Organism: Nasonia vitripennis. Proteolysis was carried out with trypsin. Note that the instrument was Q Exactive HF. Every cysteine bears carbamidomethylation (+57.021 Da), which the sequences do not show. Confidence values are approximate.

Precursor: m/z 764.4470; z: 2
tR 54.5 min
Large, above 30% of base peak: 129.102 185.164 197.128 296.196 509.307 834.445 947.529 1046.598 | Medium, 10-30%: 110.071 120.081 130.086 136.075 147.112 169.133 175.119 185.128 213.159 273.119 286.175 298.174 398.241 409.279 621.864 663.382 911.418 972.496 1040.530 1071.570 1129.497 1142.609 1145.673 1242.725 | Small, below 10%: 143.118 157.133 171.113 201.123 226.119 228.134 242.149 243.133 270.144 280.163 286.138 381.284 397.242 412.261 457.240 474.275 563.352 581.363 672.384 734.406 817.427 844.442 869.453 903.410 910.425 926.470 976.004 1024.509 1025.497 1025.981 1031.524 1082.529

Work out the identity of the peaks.
147.112 (y1 +K), 412.261 (y4 +PPA), 509.307 (y5 +P), 834.445 (y8 +PNN), 947.529 (y9 +L), 474.275 (y9++), 1046.598 (y10 +V), 1145.673 (y11 +V), 1242.725 (y12 +P), 621.864 (y12++), 672.384 (y13++ +T), 185.128 (b2 +LA), 286.175 (b3 +T), 581.363 (b6 +PVV), 129.102 (y1-H2O), 130.086 (y1-NH3), 201.123 (y2-NH3), 298.174 (y3-NH3), 817.427 (y8-NH3), 663.382 (y13-H2O++), 563.352 (b6-H2O), 157.133 (a2), 169.133 (internal-PV-CO), 185.164 (internal-VL-CO), 197.128 (internal-PV), 213.159 (internal-VL), 270.144 (internal-ATP), 296.196 (internal-PVV), 397.242 (internal-TPVV), 409.279 (internal-PVVL)

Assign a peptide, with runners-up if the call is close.
LATPVVLPNNPPPAK
Confidence: 0.99

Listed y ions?
y1, y4, y5, y8, y9, y10, y11, y12 and y13.